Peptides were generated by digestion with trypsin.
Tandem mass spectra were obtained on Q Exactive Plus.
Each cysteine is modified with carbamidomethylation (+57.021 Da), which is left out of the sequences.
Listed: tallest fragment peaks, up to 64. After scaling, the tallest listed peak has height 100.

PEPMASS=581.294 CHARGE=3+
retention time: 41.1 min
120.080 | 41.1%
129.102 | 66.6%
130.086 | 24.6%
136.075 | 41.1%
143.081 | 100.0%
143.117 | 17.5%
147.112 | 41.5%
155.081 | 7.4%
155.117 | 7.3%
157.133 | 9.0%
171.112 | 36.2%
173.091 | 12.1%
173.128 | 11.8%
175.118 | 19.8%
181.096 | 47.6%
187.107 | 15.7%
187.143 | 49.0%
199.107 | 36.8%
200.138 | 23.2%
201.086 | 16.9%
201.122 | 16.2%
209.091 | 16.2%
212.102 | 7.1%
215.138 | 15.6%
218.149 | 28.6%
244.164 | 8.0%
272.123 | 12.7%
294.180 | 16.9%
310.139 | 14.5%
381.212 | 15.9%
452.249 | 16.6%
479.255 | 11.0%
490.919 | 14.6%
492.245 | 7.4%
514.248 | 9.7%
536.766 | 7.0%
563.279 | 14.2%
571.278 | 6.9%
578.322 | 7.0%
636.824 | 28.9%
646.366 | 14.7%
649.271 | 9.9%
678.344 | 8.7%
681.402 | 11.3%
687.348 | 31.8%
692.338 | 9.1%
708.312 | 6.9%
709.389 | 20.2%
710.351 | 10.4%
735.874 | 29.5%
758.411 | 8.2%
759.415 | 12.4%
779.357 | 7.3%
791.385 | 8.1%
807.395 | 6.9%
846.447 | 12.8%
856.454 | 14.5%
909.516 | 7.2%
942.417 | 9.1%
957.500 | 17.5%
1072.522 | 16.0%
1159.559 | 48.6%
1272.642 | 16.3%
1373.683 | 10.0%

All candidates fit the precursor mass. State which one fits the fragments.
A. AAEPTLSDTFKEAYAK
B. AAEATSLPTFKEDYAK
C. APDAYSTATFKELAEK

AAEPTLSDTFKEAYAK, labeled A.

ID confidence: confident, 99%
What each peak is: 120.080 is Imm-F | 129.102 is y1-H2O+ | 130.086 is y1-NH3+ | 136.075 is Imm-Y | 143.081 is b2+ | 147.112 is y1+ | 171.112 is int. PT-CO | 173.091 is int. AE-CO | 181.096 is int. PT-H2O | 187.143 is int. TL-CO | 199.107 is int. PT | 200.138 is y2-H2O+ | 201.086 is int. AE | 201.122 is y2-NH3+ | 215.138 is int. TL | 218.149 is y2+ | 272.123 is b3+ | 381.212 is y3+ | 452.249 is y4+ | 479.255 is y8++ | 490.919 is y13+++ | 492.245 is int. DTFK | 514.248 is int. PTLSD | 536.766 is y9++ | 563.279 is y5-H2O+ | 571.278 is y10-H2O++ | 636.824 is y11++ | 678.344 is y12-H2O++ | 687.348 is y12++ | 709.389 is y6+ | 735.874 is y13++ | 791.385 is y14-H2O++ | 856.454 is y7+ | 957.500 is y8+ | 1072.522 is y9+ | 1159.559 is y10+ | 1272.642 is y11+ | 1373.683 is y12+